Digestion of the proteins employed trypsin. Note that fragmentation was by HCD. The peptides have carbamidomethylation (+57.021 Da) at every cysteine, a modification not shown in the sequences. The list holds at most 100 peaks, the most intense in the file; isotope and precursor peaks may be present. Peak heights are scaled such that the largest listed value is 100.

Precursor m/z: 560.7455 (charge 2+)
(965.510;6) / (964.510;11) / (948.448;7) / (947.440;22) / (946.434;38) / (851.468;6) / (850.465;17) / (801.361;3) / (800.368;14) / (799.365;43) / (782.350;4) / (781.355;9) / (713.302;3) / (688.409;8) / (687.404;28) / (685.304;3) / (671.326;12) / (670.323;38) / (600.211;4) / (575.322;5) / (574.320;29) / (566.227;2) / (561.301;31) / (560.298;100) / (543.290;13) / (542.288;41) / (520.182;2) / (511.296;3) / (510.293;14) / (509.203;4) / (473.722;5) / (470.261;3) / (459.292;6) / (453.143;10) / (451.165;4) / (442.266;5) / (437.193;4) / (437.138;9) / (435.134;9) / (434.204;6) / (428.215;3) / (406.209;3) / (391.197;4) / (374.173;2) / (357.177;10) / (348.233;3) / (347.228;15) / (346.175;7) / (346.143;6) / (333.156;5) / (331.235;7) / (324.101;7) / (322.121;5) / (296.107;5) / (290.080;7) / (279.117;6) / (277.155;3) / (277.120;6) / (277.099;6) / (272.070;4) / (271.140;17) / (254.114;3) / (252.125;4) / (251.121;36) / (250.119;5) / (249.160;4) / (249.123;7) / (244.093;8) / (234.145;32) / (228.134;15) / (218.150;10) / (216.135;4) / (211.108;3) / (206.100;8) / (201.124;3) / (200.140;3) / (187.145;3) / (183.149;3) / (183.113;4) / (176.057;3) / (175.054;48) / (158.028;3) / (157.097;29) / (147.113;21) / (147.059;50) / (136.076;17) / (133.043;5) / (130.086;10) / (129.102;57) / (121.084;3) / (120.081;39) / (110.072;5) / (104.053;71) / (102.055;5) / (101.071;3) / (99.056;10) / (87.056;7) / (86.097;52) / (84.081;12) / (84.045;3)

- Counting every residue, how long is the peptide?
  8 residues in total.

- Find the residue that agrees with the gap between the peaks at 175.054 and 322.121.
  It works out to 147.067, which fits phenylalanine (F) (residue mass 147.068).

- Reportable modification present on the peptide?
  Yes, the peptide carries carbamylation on the N-terminus.

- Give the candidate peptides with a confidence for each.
  [Carbamyl]-MFECYLSK
How sure: 99%

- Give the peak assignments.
  y1 147.113
y2 234.145
y3 347.228
y4 510.293
y5 670.323
y6 799.365
y7 946.434
y7++ 473.722
b1 175.054
b2 322.121
b3 451.165
y1-H2O 129.102
y1-NH3 130.086
y2-H2O 216.135
y6-H2O 781.355
a1 147.059
internal-LS-H2O 183.113
internal-LS 201.124
internal-FE-CO 249.123
internal-YL-CO 249.160
internal-EC-H2O 272.070
internal-FE 277.120
internal-YL 277.155
internal-EC 290.080
internal-CY-CO 296.107
internal-CY 324.101
internal-ECY-H2O 435.134
internal-ECY 453.143
internal-ECYL 566.227
internal-FECY 600.211
imm E-H2O 84.045
imm K-NH3 84.081
imm L/I 86.097
imm E 102.055
imm M 104.053
imm F 120.081
imm C(cam) 133.043
imm Y 136.076
imm F 13C 121.084
b1 13C 176.057
y3 13C 348.233
y4 13C 511.296
y5 13C 671.326
y6 13C 800.368
y7 13C 947.440
y7 13C2 948.448

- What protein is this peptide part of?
  Zinc finger MYM-type protein 2 (ZMYM2, Q9UBW7), residues 1306 to 1313.

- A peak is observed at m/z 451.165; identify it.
  The peak at m/z 451.165 comes from b3, that is, the first 3 residues (MFE), charge 1+.